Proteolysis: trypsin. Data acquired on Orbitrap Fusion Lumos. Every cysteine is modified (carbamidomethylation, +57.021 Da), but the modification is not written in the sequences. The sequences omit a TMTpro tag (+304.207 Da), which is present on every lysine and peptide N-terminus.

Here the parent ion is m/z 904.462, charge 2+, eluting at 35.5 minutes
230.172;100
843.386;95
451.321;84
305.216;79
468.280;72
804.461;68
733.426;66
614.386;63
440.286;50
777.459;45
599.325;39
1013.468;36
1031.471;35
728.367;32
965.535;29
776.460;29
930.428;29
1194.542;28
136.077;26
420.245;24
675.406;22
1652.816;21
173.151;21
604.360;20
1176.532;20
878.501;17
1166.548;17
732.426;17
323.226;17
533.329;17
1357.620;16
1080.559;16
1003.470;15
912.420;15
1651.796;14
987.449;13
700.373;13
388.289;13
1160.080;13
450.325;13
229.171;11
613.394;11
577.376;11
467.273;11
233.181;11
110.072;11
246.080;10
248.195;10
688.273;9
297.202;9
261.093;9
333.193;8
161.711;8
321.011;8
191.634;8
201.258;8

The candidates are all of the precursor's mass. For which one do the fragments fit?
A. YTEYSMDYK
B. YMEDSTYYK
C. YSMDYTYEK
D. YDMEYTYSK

YMEDSTYYK (B).

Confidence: 99%
Peak identities:
b4: 843.386
y1: 451.321
whole tag: 305.216
b1: 468.280
y2: 614.386
a1: 440.286
y3: 777.459
b2: 599.325
b6-H2O: 1013.468
b6: 1031.471
b3: 728.367
y5: 965.535
b5: 930.428
b7: 1194.542
immonium Y: 136.077
b7-H2O: 1176.532
y4: 878.501
a7: 1166.548
b8: 1357.620
y6: 1080.559
b5-H2O: 912.420
a3: 700.373
internal ME: 261.093